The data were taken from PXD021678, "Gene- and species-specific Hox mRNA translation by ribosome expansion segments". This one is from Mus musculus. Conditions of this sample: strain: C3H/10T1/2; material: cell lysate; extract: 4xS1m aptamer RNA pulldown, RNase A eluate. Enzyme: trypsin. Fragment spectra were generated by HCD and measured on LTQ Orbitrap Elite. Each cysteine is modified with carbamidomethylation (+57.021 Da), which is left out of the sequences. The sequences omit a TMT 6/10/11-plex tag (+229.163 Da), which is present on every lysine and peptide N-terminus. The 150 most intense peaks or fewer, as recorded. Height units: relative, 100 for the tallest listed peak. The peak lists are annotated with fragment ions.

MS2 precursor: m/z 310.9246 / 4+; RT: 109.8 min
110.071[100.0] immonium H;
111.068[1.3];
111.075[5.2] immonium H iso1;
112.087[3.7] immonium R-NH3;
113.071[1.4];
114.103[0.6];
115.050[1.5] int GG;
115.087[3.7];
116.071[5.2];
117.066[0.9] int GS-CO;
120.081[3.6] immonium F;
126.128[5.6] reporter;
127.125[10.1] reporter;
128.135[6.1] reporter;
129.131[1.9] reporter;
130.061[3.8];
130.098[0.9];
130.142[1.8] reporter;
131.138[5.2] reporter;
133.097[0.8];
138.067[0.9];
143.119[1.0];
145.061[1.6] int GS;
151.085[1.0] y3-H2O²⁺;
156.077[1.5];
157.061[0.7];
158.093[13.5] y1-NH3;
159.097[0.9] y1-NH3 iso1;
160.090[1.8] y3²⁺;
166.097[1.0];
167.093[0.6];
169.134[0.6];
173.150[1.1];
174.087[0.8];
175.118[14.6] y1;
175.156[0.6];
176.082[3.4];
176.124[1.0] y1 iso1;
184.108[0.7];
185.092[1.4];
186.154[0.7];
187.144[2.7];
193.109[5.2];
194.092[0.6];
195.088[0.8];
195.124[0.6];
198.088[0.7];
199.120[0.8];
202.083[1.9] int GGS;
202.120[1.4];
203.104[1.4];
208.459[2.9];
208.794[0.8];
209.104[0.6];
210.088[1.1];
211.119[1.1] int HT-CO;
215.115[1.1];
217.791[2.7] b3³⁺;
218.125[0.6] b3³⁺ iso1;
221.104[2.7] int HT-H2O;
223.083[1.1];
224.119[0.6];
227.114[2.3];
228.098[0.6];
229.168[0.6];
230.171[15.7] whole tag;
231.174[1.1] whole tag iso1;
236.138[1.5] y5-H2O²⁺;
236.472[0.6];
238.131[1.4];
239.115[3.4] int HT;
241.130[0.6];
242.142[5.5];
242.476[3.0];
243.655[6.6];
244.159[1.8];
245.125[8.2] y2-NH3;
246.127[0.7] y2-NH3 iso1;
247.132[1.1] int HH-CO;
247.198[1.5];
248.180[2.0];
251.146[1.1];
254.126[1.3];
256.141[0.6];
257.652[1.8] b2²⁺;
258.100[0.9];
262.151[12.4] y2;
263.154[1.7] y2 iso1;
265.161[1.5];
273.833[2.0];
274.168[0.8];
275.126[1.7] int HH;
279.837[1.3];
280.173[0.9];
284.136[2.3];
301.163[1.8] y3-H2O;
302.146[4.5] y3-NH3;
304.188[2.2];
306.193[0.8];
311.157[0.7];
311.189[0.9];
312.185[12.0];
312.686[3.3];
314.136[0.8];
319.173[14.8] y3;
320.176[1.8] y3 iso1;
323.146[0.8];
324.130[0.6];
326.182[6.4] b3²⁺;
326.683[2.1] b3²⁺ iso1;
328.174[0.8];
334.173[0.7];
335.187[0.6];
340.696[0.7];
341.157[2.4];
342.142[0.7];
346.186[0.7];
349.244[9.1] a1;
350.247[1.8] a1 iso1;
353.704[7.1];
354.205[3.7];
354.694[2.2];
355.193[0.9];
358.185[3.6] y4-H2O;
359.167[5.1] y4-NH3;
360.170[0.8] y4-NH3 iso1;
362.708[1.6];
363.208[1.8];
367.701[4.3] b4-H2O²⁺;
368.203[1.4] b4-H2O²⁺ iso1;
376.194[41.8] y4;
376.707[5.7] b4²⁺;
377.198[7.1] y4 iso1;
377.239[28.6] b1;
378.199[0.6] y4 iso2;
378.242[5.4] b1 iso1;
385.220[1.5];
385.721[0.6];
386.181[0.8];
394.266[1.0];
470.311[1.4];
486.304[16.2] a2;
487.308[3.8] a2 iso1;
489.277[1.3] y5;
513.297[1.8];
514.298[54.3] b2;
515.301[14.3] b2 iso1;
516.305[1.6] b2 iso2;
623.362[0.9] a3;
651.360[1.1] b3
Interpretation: FHHTIGGSR, 99%
Calculated mass: 1239.6675 Da
Precursor mass error: +1.4 ppm
Cleavages seen: 8 of 8
Protein: Large ribosomal subunit protein eL15 (Rpl15, Q9CZM2)